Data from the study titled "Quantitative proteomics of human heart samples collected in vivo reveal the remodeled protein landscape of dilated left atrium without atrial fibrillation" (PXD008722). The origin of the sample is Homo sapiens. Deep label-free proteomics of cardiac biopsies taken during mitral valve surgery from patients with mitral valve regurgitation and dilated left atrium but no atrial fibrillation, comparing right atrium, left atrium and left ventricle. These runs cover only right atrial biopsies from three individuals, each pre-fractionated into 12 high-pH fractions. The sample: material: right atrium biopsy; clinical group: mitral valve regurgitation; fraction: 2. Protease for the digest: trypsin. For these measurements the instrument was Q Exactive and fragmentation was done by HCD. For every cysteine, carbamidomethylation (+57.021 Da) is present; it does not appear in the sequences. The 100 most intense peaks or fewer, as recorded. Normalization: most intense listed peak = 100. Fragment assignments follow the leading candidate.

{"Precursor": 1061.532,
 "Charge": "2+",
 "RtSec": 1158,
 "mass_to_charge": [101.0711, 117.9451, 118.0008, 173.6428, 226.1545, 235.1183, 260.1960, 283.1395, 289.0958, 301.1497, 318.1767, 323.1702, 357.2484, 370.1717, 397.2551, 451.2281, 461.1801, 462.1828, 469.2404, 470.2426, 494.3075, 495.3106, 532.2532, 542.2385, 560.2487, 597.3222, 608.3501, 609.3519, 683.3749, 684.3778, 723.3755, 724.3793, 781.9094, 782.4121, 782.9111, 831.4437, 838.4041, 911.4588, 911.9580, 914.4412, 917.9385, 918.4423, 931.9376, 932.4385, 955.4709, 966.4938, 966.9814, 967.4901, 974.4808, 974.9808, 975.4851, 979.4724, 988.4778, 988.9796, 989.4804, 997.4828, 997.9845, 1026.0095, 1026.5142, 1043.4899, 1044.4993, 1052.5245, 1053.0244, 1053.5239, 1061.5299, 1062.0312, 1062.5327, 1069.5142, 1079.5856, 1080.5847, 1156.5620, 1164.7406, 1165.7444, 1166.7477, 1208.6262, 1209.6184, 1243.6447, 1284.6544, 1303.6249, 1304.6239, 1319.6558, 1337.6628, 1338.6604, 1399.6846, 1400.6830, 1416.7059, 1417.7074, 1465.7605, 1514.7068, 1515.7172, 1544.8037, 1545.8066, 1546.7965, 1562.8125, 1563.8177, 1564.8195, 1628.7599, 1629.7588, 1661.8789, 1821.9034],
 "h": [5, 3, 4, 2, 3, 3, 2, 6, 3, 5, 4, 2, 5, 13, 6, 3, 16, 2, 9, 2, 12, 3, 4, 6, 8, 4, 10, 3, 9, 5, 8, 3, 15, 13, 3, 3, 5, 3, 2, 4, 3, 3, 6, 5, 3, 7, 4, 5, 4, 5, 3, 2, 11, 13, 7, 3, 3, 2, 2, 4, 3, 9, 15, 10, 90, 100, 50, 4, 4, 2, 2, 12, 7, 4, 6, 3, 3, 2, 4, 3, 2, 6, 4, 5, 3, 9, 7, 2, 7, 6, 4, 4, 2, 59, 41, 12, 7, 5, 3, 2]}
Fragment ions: 260.20 y2, 397.26 y3, 494.31 y4, 608.35 y5, 723.38 y6, 838.40 y7, 966.49 y8, 1079.59 y9, 1208.63 y10, 1337.66 y11, 1465.76 y12, 1562.81 y13, 781.91 y13^2, 1661.88 y14, 831.44 y14^2, 1821.90 y15, 911.46 y15^2, 1026.01 y17^2, 301.15 b3, 461.18 b4, 560.25 b5, 914.44 b8, 1156.56 b10, 1284.65 b11, 1399.68 b12, 1514.71 b13, 1628.76 b14, 931.94 b16^2, 988.48 b17^2, 1319.66 y11-H2O, 1544.80 y13-H2O, 966.98 y16-NH3^2, 283.14 b3-H2O, 542.24 b5-H2O, 979.47 b17-H2O^2, 532.25 a5, 1052.52 parent-H2O^2, 1053.02 parent-NH3^2, 1061.53 parent^2, 226.15 internal-PK, 235.12 internal-PH, 289.10 internal-QC, 597.32 internal-PKEEI, 101.07 imm. Q, 462.18 b4 M+1, 495.31 y4 M+1, 609.35 y5 M+1, 724.38 y6 M+1, 782.41 y13^2 M+1, 782.91 y13^2 M+2, 911.96 y15^2 M+1, 932.44 b16^2 M+1, 967.49 y16-NH3^2 M+1, 988.98 b17^2 M+1, 989.48 b17^2 M+2, 1026.51 y17^2 M+1, 1053.52 parent-NH3^2 M+1, 1062.03 parent^2 M+1, 1062.53 parent^2 M+2, 1080.58 y9 M+1, 1338.66 y11 M+1, 1400.68 b12 M+1, 1515.72 b13 M+1, 1545.81 y13-H2O M+1, 1563.82 y13 M+1, 1564.82 y13 M+2, 1629.76 b14 M+1
Leading candidate: ATQCVPKEEIKDDNPHLK
Match confidence: very high
Calculated mass: 2121.0525 Da
Intensity explained: 82%
From protein: GrpE protein homolog 1, mitochondrial (GRPEL1, Q9HAV7)
Residues: 121-138
Taxon: Homo sapiens